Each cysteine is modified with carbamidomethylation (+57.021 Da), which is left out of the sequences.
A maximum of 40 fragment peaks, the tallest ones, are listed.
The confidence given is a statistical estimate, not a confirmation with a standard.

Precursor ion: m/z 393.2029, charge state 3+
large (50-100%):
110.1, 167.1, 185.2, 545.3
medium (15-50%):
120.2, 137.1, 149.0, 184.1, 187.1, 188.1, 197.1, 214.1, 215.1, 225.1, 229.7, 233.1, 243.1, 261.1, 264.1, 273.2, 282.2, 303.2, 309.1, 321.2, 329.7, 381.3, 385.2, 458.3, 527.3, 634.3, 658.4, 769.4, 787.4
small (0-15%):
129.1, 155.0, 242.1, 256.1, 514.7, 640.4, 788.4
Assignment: MQMELSHK(+8.01)R(+10.01) (confidence 98%)
Modified residues: a heavy SILAC label on K8 and a heavy SILAC label on R9
Molecular formula: C35[13C]12H82N10[15N]6O14S2
Backbone bonds with an ion: 6 of 8
Order not shown by the fragments: M1-M3
Matched peaks: y1 = 185.2 | y2 = 321.2 | y3 = 458.3 | y3++ = 229.7 | y4 = 545.3 | y4++ = 273.2 | y5 = 658.4 | y5++ = 329.7 | y6 = 787.4 | b4++ = 261.1 | y1-H2O = 167.1 | y2-H2O = 303.2 | y4-H2O = 527.3 | y5-H2O = 640.4 | y6-H2O = 769.4 | y6-H2O++ = 385.2 | b2-H2O = 242.1 | b2-NH3 = 243.1 | imm. H = 110.1 | y6 isotope = 788.4

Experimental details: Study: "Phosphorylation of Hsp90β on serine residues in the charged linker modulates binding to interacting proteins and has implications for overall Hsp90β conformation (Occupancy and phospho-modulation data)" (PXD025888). Sampled organism(s): Homo sapiens. Spectra from Orbitrap Fusion. Fragment m/z values are accurate only to about 0.5.